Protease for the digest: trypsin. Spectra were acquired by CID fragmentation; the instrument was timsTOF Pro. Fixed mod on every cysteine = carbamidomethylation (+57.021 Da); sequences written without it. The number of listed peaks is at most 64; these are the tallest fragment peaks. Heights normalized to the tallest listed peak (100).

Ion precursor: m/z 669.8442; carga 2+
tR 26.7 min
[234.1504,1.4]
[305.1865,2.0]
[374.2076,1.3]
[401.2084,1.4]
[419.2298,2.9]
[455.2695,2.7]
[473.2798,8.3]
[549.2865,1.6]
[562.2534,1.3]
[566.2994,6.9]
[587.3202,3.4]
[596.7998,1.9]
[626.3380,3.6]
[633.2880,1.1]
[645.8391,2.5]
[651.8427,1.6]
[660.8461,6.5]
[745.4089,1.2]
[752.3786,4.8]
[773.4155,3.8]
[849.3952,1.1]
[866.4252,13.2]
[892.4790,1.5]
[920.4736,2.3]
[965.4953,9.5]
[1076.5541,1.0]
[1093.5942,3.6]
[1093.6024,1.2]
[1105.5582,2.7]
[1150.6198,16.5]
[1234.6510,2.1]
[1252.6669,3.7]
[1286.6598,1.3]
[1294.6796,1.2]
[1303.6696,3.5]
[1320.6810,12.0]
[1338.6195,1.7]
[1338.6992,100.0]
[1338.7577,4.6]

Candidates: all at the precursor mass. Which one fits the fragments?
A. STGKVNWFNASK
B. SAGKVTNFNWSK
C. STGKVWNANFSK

Final answer: A, STGKVNWFNASK. Matched b and y ions stand at 15 for A, 3 for B and 10 for C.

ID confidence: confident, 99%
Labelled peaks:
ion	m/z
precursor	1338.6992
y10	1150.6198
y7	866.4252
y8	965.4953
b5	473.2798
y5	566.2994
precursor-H2O^2	660.8461
y6	752.3786
y11^2	626.3380
y9	1093.5942
b6	587.3202
y4	419.2298
b5-H2O	455.2695
b10	1105.5582
b8	920.4736
y11-NH3	1234.6510
y3	305.1865
b11^2	596.7998
a8	892.4790
y2	234.1504
b4	374.2076
y7-NH3	849.3952
y9-NH3	1076.5541